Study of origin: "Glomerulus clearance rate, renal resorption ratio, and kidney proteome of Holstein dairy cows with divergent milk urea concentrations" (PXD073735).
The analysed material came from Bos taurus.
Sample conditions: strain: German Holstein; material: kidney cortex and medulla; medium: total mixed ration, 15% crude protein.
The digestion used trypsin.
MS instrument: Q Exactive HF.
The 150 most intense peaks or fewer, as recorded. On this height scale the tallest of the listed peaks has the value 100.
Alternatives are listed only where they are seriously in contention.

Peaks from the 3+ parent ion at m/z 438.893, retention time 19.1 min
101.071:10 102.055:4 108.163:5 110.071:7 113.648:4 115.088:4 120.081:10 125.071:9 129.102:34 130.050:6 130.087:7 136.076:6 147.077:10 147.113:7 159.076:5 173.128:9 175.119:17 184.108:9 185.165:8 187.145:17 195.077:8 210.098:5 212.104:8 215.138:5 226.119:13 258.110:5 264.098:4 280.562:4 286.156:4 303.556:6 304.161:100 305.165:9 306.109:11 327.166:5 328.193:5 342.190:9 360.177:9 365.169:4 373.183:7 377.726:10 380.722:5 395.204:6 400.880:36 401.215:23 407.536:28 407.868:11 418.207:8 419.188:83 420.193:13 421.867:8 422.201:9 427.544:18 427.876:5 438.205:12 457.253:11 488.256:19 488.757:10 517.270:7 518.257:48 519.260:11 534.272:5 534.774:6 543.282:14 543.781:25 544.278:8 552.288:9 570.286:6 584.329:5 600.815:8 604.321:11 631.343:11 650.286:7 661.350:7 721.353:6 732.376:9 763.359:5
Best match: NPQTDKLVN(+0.98)ER
ID confidence: secure, 99%
Elemental formula: C54H91N17O21
Calculated monoisotopic mass: 1313.6575 Da
Matched intensity: 55%
Backbone bonds with an ion: 8 of 10
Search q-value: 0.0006
Precursor neutral mass: 1313.657 Da
Order taken from the database: T4-K6
Ion assignments: 101.071: imm Q, 102.055: imm E, 175.119: y1, 184.108: a2, 195.077: b2-NH3, 210.098: y3²⁺, 212.104: b2, 226.119: int. PQ, 304.161: y2, 305.165: y2 13C, 327.166: int. PQT, 400.880: y10³⁺, 401.215: y10³⁺ 13C, 419.188: y3, 420.193: y3 13C, 488.256: y8²⁺, 488.757: y8²⁺ 13C, 518.257: y4, 519.260: y4 13C, 543.282: y9-H2O²⁺, 543.781: y9-NH3²⁺, 544.278: y9-NH3²⁺ 13C, 552.288: y9²⁺, 570.286: int. PQTDK, 600.815: y10²⁺, 631.343: y5